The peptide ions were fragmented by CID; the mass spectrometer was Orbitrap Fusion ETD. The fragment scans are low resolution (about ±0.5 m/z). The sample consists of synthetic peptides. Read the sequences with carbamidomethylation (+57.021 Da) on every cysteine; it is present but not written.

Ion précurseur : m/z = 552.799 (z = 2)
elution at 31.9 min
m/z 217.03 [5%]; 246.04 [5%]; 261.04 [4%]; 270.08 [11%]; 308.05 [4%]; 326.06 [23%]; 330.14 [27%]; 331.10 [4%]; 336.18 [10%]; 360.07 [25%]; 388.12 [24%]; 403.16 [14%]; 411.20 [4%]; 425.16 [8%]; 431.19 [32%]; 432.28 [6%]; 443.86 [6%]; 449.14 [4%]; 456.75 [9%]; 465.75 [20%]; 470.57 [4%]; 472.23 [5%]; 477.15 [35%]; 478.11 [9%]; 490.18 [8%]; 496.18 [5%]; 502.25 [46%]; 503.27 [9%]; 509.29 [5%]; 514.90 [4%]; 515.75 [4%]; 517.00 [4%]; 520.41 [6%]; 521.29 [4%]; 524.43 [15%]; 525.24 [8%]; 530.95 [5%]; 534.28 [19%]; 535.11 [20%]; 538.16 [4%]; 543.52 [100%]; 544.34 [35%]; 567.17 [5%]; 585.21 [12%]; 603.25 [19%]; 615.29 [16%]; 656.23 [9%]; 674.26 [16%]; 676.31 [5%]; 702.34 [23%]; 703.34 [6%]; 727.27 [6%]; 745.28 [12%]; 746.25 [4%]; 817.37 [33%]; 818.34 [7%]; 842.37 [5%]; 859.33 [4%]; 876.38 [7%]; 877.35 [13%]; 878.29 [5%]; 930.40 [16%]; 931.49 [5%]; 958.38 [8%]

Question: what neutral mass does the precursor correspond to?
1103.583 Da. Working: subtract the proton mass 1.00728 from the m/z, then multiply by 2.

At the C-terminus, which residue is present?
Lysine (K)

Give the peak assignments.
y2 +VK (246.04) | y3 +N (360.07) | y4 +A (431.19) | y5 +A (502.25) | y6 +L (615.29) | y7 +S (702.34) | y8 +D (817.37) | y9 +L (930.40) | y9(2+) (465.75) | y10(2+) +S (509.29) | b4 (403.16) | b5 +S (490.18) | b6 +L (603.25) | b7 +A (674.26) | b8 +A (745.28) | b9 +N (859.33) | b10 +V (958.38) | b3-H2O (270.08) | b5-H2O (472.23) | b6-H2O (585.21) | b7-H2O (656.23) | b8-H2O (727.27) | b9-NH3 (842.37) | precursor-H2O(2+) (543.52) | y4+i (432.28) | y5+i (503.27) | y7+i (703.34) | b8+i (746.25) | y8+i (818.34) | y9+i (931.49)

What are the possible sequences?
{"SSLDSLAANVK": 0.99}